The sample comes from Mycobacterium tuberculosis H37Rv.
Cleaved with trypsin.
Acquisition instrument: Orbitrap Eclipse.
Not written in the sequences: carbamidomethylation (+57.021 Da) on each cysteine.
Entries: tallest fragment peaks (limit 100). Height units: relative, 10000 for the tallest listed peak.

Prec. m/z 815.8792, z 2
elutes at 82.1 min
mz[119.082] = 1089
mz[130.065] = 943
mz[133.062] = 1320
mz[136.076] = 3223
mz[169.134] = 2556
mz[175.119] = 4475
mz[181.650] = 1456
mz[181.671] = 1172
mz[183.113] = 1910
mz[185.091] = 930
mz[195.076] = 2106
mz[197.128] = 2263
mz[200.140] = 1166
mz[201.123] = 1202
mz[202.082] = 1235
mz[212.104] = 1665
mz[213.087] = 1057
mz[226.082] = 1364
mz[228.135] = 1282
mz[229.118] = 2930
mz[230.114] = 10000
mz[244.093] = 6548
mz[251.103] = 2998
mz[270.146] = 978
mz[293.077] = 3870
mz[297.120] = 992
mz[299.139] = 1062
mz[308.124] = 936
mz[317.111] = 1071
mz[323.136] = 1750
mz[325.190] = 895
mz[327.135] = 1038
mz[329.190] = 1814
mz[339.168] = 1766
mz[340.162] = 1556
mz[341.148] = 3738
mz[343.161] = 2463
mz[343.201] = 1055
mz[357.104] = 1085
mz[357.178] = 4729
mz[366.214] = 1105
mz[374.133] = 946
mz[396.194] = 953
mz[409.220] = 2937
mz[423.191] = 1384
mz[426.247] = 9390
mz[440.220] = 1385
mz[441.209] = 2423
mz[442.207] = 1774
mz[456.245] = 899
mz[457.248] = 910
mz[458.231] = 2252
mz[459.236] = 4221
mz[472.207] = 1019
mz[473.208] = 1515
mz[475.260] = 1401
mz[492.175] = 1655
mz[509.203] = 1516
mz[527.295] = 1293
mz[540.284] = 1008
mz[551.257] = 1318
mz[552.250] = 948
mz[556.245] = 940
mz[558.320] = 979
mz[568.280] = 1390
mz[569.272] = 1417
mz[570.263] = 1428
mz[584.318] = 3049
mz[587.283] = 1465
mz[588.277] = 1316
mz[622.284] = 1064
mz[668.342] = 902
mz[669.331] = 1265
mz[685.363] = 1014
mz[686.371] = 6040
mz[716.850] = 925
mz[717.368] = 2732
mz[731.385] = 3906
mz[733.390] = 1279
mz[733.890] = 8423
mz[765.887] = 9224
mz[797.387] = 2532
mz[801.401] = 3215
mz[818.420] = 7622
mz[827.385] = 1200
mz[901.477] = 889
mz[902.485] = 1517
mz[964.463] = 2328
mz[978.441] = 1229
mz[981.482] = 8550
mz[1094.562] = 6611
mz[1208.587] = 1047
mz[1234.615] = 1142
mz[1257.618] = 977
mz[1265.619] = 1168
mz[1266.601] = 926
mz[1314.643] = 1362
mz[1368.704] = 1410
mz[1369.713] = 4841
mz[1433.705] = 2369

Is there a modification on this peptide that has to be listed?
Modifications to report: none.

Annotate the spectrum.
y1 at 175.119 | y3 at 329.190 | y4 at 426.247 | y5 at 527.295 | y6 at 584.318 | y7 at 731.385 | y8 at 818.420 | y9 at 981.482 | y10 at 1094.562 | y11 at 1257.618 | y12 at 1314.643 | b2 at 202.082 | b3 at 317.111 | b4 at 374.133 | y4-NH3 at 409.220 | y8-NH3 at 801.401 | y9-NH3 at 964.463 | b4-NH3 at 357.104 | internal YLY at 440.220 | Imm-Y at 136.076

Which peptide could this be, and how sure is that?
1) SNDGYLYSFGTPPGR (prob. 99%)

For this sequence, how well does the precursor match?
m/z calculated: 815.8784. Resulting error: +0.9 ppm.

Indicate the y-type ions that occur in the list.
y1, y3, y4, y5, y6, y7, y8, y9, y10, y11 and y12.